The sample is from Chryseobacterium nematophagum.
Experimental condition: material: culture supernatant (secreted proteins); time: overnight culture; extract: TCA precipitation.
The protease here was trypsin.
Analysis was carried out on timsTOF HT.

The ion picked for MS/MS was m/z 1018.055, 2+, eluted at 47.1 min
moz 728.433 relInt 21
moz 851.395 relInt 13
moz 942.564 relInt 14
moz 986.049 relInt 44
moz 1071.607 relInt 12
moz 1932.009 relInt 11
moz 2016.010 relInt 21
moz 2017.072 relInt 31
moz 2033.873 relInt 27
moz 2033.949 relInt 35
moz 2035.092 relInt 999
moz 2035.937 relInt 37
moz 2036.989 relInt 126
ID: M[Oxidation]KYANNILETIGNTPLVK - weak
Fragment assignments:
mz,ion
728.433,y7
942.564,y9
1071.607,y10
851.395,b7
986.049,p-CH4SO++
2035.092,p